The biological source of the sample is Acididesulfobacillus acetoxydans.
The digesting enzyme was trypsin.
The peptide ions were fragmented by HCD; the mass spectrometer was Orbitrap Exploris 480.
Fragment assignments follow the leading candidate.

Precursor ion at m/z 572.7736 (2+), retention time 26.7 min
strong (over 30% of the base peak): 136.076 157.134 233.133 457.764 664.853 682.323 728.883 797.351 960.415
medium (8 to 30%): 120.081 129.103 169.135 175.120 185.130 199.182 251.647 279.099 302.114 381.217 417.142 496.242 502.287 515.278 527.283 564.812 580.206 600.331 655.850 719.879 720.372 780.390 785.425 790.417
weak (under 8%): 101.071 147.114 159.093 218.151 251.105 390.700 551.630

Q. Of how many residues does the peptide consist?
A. It contains 9 residues.

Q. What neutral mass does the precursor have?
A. 1143.533 Da, found by subtracting 1.00728 from the m/z and multiplying the difference by 2.

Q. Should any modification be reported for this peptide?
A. No, nothing to report.

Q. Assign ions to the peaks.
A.
147.114  y1
218.151  y2
381.217  y3
496.242  y4
682.323  y5
797.351  y6
960.415  y7
185.130  b2
129.103  y1-H2O
157.134  a2
251.105  internal YD-CO
279.099  internal YD
302.114  internal DW
417.142  internal DWD
580.206  internal YDWD
136.076  imm Y
159.093  imm W

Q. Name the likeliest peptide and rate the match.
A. ALYDWDYAK (very strong)

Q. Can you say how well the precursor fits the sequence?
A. theoretical_mz=572.7691; error=+7.8 ppm.